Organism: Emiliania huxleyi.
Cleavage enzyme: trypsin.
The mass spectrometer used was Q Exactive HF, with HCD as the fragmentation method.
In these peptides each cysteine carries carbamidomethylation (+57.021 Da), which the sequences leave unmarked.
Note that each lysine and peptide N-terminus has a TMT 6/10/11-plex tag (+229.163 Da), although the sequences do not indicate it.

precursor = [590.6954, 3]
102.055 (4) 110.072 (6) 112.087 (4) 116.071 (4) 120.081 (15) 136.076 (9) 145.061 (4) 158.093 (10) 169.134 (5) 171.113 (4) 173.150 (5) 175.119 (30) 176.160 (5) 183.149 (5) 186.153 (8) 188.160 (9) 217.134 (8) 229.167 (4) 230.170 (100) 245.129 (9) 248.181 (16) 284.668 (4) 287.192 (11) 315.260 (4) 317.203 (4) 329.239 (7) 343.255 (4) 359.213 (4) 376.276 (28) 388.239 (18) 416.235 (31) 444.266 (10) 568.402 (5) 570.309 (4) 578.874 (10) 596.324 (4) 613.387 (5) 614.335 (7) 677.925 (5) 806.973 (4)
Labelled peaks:
immonium E 102.055
immonium R-17 112.087
immonium F 120.081
y1-17 158.093
y1 175.119
tag ion 230.170
b1 287.192
a2 388.239
b2 416.235
PIK internal 568.402
y8^2 578.874
b4-18 596.324
b4 614.335
y10^2 677.925
Hits:
1) GEPTPIKPFLGR (0.90)
Modifications: only the fixed ones; Chemical formula: C77[13C]8H138N18[15N]2O20; Precursor error: +2.2 ppm; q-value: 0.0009; From protein: Glutathione peroxidase (GPX4, R1DLI3); Residues: 96-107; Measured neutral mass: 1769.064 Da; Order taken from the database: P3-T4, P5-G11